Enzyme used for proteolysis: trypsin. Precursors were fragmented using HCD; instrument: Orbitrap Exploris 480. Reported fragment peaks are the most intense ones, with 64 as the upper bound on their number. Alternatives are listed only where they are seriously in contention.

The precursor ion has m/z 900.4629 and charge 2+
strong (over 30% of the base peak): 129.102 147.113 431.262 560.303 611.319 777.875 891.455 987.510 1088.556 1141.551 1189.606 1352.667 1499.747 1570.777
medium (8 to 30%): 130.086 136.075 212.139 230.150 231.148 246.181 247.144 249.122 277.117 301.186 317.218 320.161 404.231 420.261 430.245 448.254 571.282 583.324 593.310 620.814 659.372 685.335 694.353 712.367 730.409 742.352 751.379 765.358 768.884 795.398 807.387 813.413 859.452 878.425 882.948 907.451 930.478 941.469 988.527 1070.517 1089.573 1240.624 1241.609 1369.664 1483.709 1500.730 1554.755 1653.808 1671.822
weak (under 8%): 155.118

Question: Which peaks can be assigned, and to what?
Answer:
ion	m/z
y1 +K	147.11
y2 +V	246.18
y3 +A	317.22
y4 +N	431.26
y5 +E	560.30
y6 +V	659.37
y7 +A	730.41
y8 +E	859.45
y10 +GA	987.51
y11 +T	1088.56
y12 +T	1189.61
y13 +Y	1352.67
y14 +F	1499.75
y15 +A	1570.78
y16 +T	1671.82
b2 +KT	230.15
b3 +A	301.19
b4 +F	448.25
b5 +Y	611.32
b6 +T	712.37
b7 +T	813.41
b9 +GA	941.47
b10 +E	1070.52
b11 +A	1141.55
b11²⁺	571.28
b12 +V	1240.62
b12²⁺	620.81
b13 +E	1369.66
b13²⁺	685.34
b14 +N	1483.71
b14²⁺	742.35
b15 +A	1554.76
b15²⁺	777.88
b16 +V	1653.81
y1-H2O	129.10
y1-NH3	130.09
b2-H2O	212.14
b4-H2O	430.25
b5-H2O	593.31
b6-H2O	694.35
b7-H2O	795.40
a4	420.26
a5	583.32
prec-H2O²⁺	891.46
int. TAF	320.16
immonium Y	136.08

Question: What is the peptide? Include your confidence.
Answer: KTAFYTTGAEAVENAVK [0.99]

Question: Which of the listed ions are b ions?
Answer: b2, b3, b4, b5, b6, b7, b9, b10, b11, b12, b13, b14, b15 and b16.

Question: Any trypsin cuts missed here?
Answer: 1 altogether: after K1.

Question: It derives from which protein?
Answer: 4-aminobutyrate aminotransferase apoenzyme (Pden_2338, A1B4I5), residues 101 to 117.